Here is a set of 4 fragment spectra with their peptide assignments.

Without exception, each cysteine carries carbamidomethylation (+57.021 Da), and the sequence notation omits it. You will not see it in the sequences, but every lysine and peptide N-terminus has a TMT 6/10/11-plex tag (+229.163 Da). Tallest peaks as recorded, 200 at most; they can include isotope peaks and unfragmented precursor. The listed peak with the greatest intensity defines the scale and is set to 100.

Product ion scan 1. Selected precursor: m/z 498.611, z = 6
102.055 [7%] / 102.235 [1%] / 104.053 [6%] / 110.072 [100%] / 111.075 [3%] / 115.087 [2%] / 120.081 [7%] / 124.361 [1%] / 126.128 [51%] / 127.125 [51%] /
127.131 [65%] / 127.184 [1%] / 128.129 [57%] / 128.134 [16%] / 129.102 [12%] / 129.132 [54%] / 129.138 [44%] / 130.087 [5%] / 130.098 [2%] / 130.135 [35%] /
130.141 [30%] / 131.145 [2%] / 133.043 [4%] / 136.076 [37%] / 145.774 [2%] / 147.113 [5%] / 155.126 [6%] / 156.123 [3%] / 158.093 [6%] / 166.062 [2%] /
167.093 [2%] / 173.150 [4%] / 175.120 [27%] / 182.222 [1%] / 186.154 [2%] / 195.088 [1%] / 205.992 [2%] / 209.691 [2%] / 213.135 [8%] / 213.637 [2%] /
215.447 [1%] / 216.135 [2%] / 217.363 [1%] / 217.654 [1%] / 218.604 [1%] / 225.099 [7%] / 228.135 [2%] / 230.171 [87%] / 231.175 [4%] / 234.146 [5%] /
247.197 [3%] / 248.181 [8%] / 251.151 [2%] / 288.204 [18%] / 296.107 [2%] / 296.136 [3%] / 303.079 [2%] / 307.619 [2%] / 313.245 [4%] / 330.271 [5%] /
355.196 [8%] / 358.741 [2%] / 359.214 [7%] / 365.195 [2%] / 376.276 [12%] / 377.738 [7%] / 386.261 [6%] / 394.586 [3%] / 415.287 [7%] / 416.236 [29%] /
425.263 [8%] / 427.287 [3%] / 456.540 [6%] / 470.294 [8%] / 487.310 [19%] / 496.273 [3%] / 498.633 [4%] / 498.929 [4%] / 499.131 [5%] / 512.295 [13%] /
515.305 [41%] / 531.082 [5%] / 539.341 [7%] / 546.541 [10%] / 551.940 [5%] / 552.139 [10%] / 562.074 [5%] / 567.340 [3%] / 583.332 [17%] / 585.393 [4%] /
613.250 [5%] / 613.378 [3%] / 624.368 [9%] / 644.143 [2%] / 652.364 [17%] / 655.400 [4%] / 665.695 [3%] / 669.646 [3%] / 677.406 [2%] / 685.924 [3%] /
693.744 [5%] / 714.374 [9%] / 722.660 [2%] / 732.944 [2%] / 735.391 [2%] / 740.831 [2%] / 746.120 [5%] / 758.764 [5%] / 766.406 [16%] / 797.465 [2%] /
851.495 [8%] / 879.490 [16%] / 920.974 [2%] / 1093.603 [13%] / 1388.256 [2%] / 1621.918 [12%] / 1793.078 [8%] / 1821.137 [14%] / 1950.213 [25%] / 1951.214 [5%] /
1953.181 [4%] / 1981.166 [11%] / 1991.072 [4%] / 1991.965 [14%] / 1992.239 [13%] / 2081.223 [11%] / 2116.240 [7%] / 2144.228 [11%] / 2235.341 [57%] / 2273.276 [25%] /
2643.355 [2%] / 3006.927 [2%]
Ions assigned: 175.120 [y1], 288.204 [y2], 425.263 [y3], 213.135 [y3^2], 512.295 [y4], 583.332 [y5], 714.374 [y6], 665.695 [y12^3], 359.214 [b1], 416.236 [b2], 515.305 [b3], 652.364 [b4], 355.196 [b5^2], 766.406 [b6], 879.490 [b7], 1821.137 [b11], 1981.166 [b12], 2144.228 [b13], 2273.276 [b14], 158.093 [y1-NH3], 487.310 [a3], 624.368 [a4], 851.495 [a7], 1953.181 [a12], 2116.240 [a13], 167.093 [int(HG-CO)], 195.088 [int(HG)], 225.099 [int(SH)], 228.135 [int(IN)], 251.151 [int(HL)], 296.136 [int(ASH)], 365.195 [int(HGGL)], 585.393 [int(INK)], 102.055 [imm. E], 104.053 [imm. M], 110.072 [imm. H], 133.043 [imm. C(cam)], 136.076 [imm. Y], 230.171 [intact tag], 126.128 [tag reporter], 127.125 [tag reporter], 127.131 [tag reporter], 128.129 [tag reporter], 128.134 [tag reporter], 129.132 [tag reporter], 129.138 [tag reporter], 130.135 [tag reporter], 130.141 [tag reporter], 131.145 [tag reporter], 111.075 [imm. H iso1], 213.637 [y3^2 iso1], 231.175 [intact tag iso1]
Best hit: EGVHGGLINKKCYEMASHLR
Match confidence: 99%
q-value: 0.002
Taxon: Homo sapiens

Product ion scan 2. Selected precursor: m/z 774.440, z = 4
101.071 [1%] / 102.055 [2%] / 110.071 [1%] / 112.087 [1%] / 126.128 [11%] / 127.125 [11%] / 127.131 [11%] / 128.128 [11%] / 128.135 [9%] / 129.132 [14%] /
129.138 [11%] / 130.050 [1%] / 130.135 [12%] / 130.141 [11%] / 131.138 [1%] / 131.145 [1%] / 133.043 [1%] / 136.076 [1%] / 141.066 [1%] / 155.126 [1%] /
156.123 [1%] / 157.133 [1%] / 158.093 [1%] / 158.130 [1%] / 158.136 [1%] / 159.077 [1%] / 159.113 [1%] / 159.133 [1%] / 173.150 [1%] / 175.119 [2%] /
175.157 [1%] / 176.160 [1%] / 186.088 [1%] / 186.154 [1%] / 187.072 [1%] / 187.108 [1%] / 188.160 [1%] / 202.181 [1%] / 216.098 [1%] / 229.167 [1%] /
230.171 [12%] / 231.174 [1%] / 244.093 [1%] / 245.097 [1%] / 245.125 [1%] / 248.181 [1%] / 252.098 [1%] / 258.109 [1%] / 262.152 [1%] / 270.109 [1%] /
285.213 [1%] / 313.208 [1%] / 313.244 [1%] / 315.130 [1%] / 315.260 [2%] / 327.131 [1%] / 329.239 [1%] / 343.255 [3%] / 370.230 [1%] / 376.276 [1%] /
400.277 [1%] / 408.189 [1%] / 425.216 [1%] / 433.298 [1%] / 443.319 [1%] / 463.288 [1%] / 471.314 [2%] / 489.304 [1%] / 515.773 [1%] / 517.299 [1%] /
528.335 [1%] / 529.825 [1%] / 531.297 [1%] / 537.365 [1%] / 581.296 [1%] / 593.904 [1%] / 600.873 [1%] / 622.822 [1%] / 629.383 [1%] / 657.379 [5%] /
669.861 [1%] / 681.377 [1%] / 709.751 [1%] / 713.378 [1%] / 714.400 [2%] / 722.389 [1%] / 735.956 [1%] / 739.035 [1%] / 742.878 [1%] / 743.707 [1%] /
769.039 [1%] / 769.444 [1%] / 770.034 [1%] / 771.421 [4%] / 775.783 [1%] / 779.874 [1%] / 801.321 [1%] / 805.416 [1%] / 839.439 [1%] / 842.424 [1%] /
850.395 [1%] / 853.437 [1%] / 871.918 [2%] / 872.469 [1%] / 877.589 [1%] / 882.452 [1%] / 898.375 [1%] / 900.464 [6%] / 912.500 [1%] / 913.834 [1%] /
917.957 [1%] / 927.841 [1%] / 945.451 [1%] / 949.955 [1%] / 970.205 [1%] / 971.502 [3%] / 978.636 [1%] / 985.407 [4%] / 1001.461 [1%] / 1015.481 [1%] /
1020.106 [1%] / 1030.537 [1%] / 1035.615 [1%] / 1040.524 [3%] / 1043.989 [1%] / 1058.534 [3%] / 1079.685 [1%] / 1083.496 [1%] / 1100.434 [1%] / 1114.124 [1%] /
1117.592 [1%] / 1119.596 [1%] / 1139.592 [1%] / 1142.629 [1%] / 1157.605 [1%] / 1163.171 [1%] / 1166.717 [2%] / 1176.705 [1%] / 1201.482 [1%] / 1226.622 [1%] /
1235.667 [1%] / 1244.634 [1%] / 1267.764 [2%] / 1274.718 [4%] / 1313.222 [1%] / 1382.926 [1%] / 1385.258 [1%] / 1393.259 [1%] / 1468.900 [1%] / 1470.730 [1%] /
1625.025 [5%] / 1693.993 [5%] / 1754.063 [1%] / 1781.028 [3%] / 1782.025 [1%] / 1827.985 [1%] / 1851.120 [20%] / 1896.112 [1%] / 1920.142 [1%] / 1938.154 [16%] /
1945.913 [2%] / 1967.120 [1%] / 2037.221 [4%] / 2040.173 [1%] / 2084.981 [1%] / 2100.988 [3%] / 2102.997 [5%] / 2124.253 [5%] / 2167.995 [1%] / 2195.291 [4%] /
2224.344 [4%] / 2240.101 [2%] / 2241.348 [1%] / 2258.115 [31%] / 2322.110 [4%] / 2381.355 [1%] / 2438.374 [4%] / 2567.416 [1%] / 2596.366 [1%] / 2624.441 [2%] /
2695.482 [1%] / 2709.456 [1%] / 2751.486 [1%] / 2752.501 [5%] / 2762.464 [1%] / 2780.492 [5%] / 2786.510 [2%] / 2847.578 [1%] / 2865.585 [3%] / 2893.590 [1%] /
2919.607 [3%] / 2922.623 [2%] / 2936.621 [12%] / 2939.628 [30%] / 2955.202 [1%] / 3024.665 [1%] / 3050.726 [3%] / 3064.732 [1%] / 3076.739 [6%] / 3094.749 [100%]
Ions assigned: 376.276 [y1], 433.298 [y2], 877.589 [y4], 978.636 [y5], 1079.685 [y6], 1166.717 [y7], 1267.764 [y8], 1625.025 [y9], 1754.063 [y10], 1851.120 [y11], 1938.154 [y12], 2037.221 [y13], 2124.253 [y14], 2195.291 [y15], 2381.355 [y17], 2438.374 [y18], 2567.416 [y19], 2624.441 [y20], 2695.482 [y21], 2752.501 [y22], 343.255 [b1], 400.277 [b2], 471.314 [b3], 528.335 [b4], 657.379 [b5], 714.400 [b6], 771.421 [b7], 900.464 [b8], 971.502 [b9], 1058.534 [b10], 1157.605 [b11], 1244.634 [b12], 1470.730 [b14], 1827.985 [b15], 1920.142 [y12-H2O], 882.452 [b8-H2O], 1040.524 [b10-H2O], 1139.592 [b11-H2O], 1226.622 [b12-H2O], 315.260 [a1], 443.319 [a3], 629.383 [a5], 872.469 [a8], 1030.537 [a10], 3094.749 [precursor], 186.088 [int(GAG)], 244.093 [int(GEG)], 258.109 [int(AGE)], 315.130 [int(GAGE)], 102.055 [imm. E], 230.171 [intact tag], 126.128 [tag reporter], 127.125 [tag reporter], 127.131 [tag reporter], 128.128 [tag reporter], 128.135 [tag reporter], 129.132 [tag reporter], 129.138 [tag reporter], 130.135 [tag reporter], 130.141 [tag reporter], 131.138 [tag reporter], 131.145 [tag reporter], 231.174 [intact tag iso1], 245.097 [int(GEG) iso1]
Best hit: LGAGEGGEASVSPEKTSTTSKGK
Match confidence: 99%
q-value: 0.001
Taxon: Homo sapiens

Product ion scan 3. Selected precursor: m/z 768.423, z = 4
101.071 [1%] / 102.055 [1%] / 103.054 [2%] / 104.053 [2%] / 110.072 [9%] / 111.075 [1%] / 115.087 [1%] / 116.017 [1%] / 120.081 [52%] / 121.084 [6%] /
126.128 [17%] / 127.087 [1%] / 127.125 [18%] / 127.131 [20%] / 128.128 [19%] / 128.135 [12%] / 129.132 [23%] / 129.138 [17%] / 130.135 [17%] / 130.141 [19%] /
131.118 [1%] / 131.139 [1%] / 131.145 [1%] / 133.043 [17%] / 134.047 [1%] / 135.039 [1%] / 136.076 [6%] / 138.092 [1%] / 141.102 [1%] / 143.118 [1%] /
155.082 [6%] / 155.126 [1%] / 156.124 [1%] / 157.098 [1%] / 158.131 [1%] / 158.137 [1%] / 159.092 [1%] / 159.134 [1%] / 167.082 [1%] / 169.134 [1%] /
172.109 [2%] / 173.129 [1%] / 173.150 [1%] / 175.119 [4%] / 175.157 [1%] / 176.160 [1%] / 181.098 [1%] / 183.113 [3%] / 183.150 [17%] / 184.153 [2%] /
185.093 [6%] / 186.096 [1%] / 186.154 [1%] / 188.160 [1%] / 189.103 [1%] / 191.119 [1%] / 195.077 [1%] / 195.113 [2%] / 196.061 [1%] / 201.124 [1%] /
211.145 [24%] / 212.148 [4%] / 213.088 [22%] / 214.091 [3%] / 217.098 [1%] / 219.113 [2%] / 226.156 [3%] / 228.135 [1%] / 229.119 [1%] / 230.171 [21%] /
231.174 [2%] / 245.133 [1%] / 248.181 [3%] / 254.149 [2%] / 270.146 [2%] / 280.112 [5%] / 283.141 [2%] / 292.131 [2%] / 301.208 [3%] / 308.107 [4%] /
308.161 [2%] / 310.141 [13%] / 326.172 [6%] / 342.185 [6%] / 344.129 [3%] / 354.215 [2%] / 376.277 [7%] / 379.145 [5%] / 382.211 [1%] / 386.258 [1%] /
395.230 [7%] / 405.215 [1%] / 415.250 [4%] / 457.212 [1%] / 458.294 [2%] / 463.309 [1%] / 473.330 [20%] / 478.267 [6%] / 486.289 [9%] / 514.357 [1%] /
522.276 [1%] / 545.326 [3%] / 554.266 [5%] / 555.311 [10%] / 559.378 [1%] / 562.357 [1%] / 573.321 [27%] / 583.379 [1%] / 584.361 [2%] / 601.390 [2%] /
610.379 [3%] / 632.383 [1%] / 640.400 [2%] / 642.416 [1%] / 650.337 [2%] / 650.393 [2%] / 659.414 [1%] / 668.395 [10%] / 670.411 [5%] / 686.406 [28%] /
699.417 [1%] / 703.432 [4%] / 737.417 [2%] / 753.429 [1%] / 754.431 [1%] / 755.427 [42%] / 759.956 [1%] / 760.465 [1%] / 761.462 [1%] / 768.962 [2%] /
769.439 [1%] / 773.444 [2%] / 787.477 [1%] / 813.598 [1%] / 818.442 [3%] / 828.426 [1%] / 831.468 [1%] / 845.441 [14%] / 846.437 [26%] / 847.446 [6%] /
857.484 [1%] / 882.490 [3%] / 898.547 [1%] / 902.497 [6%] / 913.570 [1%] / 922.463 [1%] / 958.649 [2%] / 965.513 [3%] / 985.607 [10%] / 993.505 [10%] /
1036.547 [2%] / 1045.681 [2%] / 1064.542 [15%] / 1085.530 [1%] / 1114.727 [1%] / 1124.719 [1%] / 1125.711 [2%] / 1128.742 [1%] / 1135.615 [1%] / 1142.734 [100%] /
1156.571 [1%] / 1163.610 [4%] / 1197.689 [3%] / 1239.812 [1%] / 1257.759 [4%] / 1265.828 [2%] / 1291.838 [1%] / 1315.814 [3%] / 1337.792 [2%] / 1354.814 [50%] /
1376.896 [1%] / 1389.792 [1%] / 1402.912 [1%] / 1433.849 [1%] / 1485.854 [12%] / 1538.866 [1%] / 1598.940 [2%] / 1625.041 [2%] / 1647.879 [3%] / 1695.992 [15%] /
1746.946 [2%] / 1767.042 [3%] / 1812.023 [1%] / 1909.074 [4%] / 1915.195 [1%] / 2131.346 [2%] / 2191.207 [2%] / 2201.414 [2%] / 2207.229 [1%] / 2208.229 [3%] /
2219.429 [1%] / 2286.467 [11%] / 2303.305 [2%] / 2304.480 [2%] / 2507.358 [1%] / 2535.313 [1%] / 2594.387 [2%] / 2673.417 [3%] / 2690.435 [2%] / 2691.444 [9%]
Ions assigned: 376.277 [y1], 473.330 [y2], 601.390 [y3], 958.649 [y4], 1045.681 [y5], 1142.734 [y6], 1257.759 [y7], 1354.814 [y8], 1485.854 [y9], 1598.940 [y10], 1695.992 [y11], 301.208 [b1], 415.250 [b2], 486.289 [b3], 573.321 [b4], 686.406 [b5], 846.437 [b6], 993.505 [b7], 1064.542 [b8], 1163.610 [b9], 583.379 [y3-H2O], 584.361 [y3-NH3], 1124.719 [y6-H2O], 1125.711 [y6-NH3], 1337.792 [y8-NH3], 2207.229 [y16-H2O], 2208.229 [y16-NH3], 555.311 [b4-H2O], 668.395 [b5-H2O], 828.426 [b6-H2O], 458.294 [a3], 545.326 [a4], 818.442 [a6], 965.513 [a7], 1036.547 [a8], 1135.615 [a9], 157.098 [int(PS-CO)], 167.082 [int(PS-H2O)], 173.129 [int(SI-CO)], 183.113 [int(SI-H2O)], 183.150 [int(PL-CO)], 185.093 [int(PS)], 191.119 [int(FA-CO)], 201.124 [int(SI)], 211.145 [int(PL)], 213.088 [int(PD)], 219.113 [int(FA)], 245.133 [int(LM)], 280.112 [int(CF-CO)], 308.107 [int(CF)], 310.141 [int(PDP)], 326.172 [int(DPL)], 342.185 [int(PLM)], 344.129 [int(MPD)], 379.145 [int(CFA)], 457.212 [int(DPLM)], 554.266 [int(PDPLM)], 670.411 [int(PSKQ)], 754.431 [int(PDPSK)], 882.490 [int(PDPSKQ)], 101.071 [imm. Q], 104.053 [imm. M], 120.081 [imm. F], 133.043 [imm. C(cam)], 230.171 [intact tag], 126.128 [tag reporter], 127.125 [tag reporter], 127.131 [tag reporter], 128.128 [tag reporter], 128.135 [tag reporter], 129.132 [tag reporter], 129.138 [tag reporter], 130.135 [tag reporter], 130.141 [tag reporter], 131.139 [tag reporter], 131.145 [tag reporter], 121.084 [imm. F iso1], 134.047 [imm. C(cam) iso1], 184.153 [int(PL-CO) iso1], 186.096 [int(PS) iso1], 212.148 [int(PL) iso1], 214.091 [int(PD) iso1], 231.174 [intact tag iso1], 847.446 [b6 iso1]
Best hit: ANASICFAVPDPLMPDPSKQPK
Match confidence: 99%
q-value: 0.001
Taxon: Homo sapiens

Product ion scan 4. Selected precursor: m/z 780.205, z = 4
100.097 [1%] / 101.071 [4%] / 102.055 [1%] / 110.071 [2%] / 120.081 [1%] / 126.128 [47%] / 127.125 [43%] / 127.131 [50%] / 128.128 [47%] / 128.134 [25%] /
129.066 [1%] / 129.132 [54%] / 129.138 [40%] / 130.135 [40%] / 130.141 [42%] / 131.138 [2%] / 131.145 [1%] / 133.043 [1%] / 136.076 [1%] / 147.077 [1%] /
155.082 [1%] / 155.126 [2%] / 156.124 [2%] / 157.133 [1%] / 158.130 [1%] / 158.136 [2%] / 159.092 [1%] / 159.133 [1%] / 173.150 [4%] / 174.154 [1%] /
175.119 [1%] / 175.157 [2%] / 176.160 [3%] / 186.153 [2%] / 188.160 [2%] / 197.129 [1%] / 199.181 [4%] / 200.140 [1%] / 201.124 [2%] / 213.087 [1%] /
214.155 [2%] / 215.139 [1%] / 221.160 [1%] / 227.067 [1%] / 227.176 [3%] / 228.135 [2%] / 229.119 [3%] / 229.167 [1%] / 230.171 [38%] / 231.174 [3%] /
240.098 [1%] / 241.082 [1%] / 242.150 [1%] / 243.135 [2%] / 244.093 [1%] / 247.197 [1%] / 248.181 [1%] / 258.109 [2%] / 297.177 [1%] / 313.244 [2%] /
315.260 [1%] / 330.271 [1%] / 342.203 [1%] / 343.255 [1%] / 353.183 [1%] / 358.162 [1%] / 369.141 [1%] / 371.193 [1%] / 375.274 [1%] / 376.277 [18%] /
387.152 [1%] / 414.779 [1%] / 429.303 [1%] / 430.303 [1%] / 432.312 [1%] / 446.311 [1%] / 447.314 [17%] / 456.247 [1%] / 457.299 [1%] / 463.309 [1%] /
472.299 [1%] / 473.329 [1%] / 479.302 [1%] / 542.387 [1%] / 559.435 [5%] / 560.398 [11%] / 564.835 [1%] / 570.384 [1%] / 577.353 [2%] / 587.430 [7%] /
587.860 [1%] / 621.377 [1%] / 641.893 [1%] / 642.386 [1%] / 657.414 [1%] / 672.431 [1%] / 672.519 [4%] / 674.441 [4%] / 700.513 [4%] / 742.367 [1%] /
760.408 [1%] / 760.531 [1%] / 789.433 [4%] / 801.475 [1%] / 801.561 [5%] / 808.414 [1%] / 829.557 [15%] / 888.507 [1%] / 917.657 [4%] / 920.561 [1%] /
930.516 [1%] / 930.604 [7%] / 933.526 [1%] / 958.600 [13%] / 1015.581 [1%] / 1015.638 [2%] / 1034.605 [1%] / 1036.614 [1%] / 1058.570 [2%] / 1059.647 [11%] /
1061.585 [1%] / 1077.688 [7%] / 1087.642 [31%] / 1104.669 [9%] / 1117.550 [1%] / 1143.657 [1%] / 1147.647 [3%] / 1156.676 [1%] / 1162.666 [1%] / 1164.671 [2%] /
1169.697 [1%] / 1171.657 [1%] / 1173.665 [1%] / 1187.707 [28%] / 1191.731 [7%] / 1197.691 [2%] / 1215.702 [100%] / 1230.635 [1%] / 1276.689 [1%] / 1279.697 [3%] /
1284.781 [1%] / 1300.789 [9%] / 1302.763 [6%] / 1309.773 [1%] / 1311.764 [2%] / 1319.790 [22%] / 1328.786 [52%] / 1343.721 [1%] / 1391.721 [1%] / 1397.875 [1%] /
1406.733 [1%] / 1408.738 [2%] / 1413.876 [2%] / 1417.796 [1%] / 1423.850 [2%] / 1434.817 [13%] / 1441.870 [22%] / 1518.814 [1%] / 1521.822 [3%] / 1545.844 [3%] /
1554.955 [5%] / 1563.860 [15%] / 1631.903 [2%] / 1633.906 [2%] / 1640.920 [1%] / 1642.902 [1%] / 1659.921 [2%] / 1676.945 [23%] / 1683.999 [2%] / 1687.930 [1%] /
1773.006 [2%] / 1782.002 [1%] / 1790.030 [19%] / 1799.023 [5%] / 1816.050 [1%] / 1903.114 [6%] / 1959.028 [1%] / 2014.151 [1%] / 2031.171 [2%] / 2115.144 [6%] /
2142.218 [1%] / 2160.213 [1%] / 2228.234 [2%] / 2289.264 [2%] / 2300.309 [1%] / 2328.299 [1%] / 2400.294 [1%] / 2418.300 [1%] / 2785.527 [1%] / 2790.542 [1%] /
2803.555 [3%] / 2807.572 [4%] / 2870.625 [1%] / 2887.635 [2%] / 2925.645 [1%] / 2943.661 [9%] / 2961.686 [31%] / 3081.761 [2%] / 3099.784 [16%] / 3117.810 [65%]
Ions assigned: 376.277 [y1], 447.314 [y2], 560.398 [y3], 917.657 [y4], 1077.688 [y5], 1191.731 [y6], 1319.790 [y7], 1434.817 [y8], 1563.860 [y9], 1676.945 [y10], 1790.030 [y11], 1903.114 [y12], 2031.171 [y13], 2160.213 [y14], 2289.264 [y15], 2418.300 [y16], 587.430 [b1], 700.513 [b2], 829.557 [b3], 958.600 [b4], 1087.642 [b5], 1215.702 [b6], 1328.786 [b7], 1441.870 [b8], 1554.955 [b9], 1683.999 [b10], 1799.023 [b11], 429.303 [y2-H2O], 542.387 [y3-H2O], 587.860 [y6-NH3^2], 1302.763 [y7-NH3], 1417.796 [y8-NH3], 1545.844 [y9-H2O], 1659.921 [y10-NH3], 1773.006 [y11-NH3], 2014.151 [y13-NH3], 2142.218 [y14-H2O], 2400.294 [y16-H2O], 1197.691 [b6-H2O], 1311.764 [b7-NH3], 1423.850 [b8-H2O], 1782.002 [b11-NH3], 559.435 [a1], 672.519 [a2], 801.561 [a3], 930.604 [a4], 1059.647 [a5], 1187.707 [a6], 1300.789 [a7], 1413.876 [a8], 3117.810 [precursor], 199.181 [int(II-CO)], 214.155 [int(QI-CO)], 215.139 [int(LE-CO)], 227.176 [int(II)], 240.098 [int(EQ-H2O)], 242.150 [int(QI)], 243.135 [int(LE)], 244.093 [int(DQ)], 258.109 [int(EQ)], 353.183 [int(EQI-H2O)], 358.162 [int(LED)], 369.141 [int(EEQ-H2O)], 371.193 [int(EQI)], 387.152 [int(EEQ)], 101.071 [imm. Q], 102.055 [imm. E], 133.043 [imm. C(cam)], 230.171 [intact tag], 126.128 [tag reporter], 127.125 [tag reporter], 127.131 [tag reporter], 128.128 [tag reporter], 128.134 [tag reporter], 129.132 [tag reporter], 129.138 [tag reporter], 130.135 [tag reporter], 130.141 [tag reporter], 131.138 [tag reporter], 131.145 [tag reporter], 231.174 [intact tag iso1]
Best hit: KLEEEQIILEDQNCKLAK
Match confidence: 99%
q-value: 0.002
Taxon: Homo sapiens

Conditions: The origin of the sample is Homo sapiens. The peptides come from proteins digested with trypsin. Analysis was carried out on Q Exactive HF-X. Charge deconvolution was applied to those fragments whose charge was readable.